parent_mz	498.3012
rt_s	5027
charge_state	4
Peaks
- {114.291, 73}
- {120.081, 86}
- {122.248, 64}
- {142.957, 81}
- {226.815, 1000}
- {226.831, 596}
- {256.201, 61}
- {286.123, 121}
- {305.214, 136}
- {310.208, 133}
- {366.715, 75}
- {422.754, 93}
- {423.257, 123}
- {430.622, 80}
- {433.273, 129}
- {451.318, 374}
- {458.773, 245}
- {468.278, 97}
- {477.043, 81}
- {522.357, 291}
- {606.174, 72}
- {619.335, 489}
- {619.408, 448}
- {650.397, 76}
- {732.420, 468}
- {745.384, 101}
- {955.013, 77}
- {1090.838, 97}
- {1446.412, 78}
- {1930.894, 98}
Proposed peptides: {"(+304.21)-QADLLAAALEAPAK(+304.21)": "90%"}
Elemental formula: C77[13C]14H154N18[15N]4O26
Precursor error: +0.1 ppm
Matched intensity: 42%
Cleavages seen: 6 of 13
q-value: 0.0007
Taxon: Bdellovibrio bacteriovorus
Measured neutral mass: 1989.176 Da
Matched peaks: {"b(3)": 619.335, "b(4)": 732.420, "y(3)": 619.408, "y(1)": 451.318, "y(2)": 522.357, "tag ion": 305.214, "y(3)^2+": 310.208, "b(1)": 433.273}

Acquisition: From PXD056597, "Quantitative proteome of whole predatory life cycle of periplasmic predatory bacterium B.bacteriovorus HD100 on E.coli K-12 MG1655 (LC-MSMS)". The sample comes from Bdellovibrio bacteriovorus HD100. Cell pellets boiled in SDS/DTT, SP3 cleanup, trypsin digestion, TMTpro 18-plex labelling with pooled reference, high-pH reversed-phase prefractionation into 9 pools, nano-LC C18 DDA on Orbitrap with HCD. Proteins were cut into peptides with trypsin. Spectra were acquired on Orbitrap Fusion Lumos.